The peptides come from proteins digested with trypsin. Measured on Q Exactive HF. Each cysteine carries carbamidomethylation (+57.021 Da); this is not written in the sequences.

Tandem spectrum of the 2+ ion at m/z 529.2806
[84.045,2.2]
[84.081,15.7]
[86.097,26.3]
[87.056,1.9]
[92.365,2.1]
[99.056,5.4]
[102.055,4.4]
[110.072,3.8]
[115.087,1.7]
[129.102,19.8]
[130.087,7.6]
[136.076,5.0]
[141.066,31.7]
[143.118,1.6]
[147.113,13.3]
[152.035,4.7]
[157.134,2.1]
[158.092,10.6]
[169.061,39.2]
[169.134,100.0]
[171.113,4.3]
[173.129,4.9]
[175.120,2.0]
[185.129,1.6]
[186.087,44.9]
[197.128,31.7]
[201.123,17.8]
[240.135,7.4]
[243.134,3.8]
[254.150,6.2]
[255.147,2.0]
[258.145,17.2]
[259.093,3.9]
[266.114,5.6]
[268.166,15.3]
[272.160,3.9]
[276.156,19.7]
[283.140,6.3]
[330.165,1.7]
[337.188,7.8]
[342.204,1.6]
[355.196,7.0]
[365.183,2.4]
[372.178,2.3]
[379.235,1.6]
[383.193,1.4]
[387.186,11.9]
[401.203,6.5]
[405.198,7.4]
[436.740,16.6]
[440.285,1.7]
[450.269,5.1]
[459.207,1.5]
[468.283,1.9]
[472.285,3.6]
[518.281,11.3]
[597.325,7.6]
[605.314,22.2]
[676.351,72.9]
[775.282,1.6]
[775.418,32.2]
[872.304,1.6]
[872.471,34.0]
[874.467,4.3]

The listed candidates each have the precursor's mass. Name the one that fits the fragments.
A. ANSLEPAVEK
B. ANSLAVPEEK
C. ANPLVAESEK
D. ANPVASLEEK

The peptide is ANPVASLEEK (D). Per candidate, the matched b and y ions number 6 for A, 6 for B, 7 for C and 11 for D.

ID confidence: 0.99
Assigned peaks:
84.05  E-H2O immonium
84.08  K-NH3 immonium
86.10  L/I immonium
87.06  N immonium
102.06  E immonium
129.10  y1-H2O+
130.09  y1-NH3+
143.12  internal-VA-CO
147.11  y1+
158.09  a2+
169.06  b2-NH3+
169.13  internal-PV-CO
171.11  internal-VA
173.13  internal-SL-CO
186.09  b2+
197.13  internal-PV
201.12  internal-SL
243.13  internal-LE
254.15  internal-ASL-H2O
255.15  a3+
258.15  y2-H2O+
259.09  internal-EE
266.11  b3-NH3+
268.17  internal-PVA
272.16  internal-ASL
276.16  y2+
283.14  b3+
330.17  y6-NH3++
355.20  internal-PVAS
365.18  b4-NH3+
372.18  internal-LEE
387.19  y3-H2O+
401.20  internal-ASLE
405.20  y3+
436.74  y8++
459.21  internal-SLEE
468.28  internal-PVASL
518.28  y4+
597.33  internal-PVASLE
605.31  y5+
676.35  y6+
775.42  y7+
872.47  y8+